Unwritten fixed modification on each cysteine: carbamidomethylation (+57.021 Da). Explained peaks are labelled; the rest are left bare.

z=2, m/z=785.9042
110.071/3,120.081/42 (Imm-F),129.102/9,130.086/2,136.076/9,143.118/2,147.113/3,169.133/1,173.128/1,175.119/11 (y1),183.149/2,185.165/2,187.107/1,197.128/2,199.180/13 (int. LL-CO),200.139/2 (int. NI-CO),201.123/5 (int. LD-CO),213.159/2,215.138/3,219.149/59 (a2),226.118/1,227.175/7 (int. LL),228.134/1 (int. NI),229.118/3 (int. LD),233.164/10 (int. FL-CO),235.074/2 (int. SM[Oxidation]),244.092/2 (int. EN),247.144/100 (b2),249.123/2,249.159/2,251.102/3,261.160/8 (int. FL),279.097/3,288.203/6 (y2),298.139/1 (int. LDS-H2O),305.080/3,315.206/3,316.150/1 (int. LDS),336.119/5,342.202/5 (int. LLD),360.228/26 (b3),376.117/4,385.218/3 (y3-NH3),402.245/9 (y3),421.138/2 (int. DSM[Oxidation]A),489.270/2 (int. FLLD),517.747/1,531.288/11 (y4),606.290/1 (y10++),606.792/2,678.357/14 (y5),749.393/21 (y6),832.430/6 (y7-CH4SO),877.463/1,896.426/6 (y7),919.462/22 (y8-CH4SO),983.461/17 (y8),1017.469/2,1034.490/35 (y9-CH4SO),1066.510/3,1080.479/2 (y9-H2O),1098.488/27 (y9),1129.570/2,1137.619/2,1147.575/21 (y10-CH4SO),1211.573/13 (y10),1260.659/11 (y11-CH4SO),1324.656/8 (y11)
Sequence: VFLLDSM[Oxidation]AFENIR
Reliability: 99%
Modifications: oxidation on M7; Formula: C71H111N17O21S; Error: +4.9 ppm; Explained intensity: 87%; Residues whose order the peaks leave open: V1-F2

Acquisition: Species of origin: Roseburia intestinalis L1-82. The sample: strain: L1-82; genome: PRJNA30005; medium: YCFA with 0.5% acetylated galactoglucomannan; time: mid-exponential phase. Digestion of the proteins employed trypsin. Recorded with HCD fragmentation (instrument: Q Exactive).